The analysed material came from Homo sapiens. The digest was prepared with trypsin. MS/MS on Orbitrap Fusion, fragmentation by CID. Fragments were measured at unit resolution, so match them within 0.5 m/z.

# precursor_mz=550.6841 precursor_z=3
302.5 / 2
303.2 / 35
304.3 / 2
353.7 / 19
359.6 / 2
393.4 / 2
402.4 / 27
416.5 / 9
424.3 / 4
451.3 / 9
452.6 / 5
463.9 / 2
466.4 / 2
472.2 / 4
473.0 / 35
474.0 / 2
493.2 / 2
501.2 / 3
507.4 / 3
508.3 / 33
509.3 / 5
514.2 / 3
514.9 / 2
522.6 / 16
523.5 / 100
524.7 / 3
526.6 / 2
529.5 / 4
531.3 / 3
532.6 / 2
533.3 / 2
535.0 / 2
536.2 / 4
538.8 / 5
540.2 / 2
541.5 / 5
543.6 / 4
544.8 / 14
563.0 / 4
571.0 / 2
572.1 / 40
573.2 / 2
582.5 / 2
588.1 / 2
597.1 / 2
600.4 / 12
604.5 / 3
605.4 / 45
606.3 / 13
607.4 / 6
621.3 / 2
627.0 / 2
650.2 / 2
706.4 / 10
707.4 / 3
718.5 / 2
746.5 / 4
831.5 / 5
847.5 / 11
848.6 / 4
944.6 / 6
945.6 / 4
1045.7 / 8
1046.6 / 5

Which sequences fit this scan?
(tmtpro)-LNTITPVVGK(tmtpro) [very strong, 99%]

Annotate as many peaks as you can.
y1 +K(tmtpro) at 451.3, y2 +G at 508.3, y4 +VV at 706.4, y4²⁺ at 353.7, y5²⁺ +P at 402.4, b4 at 746.5, b5 +T at 847.5, b5²⁺ at 424.3, b6 +P at 944.6, b6²⁺ at 473.0, b7²⁺ +V at 522.6, b8²⁺ +V at 572.1, b9²⁺ +G at 600.4, a3 at 605.4, prec-H2O³⁺ at 544.8, y4 isotope at 707.4, b5 isotope at 848.6, b6 isotope at 945.6

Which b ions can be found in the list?
b4, b5, b6, b7, b8 and b9.

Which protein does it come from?
Chromodomain-helicase-DNA-binding protein 8 (CHD8, Q9HCK8), residues 533 to 542.

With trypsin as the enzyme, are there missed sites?
No site was missed.

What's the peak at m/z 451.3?
Peak at m/z 451.3, assigned y1: the last residue (K), charge 1+.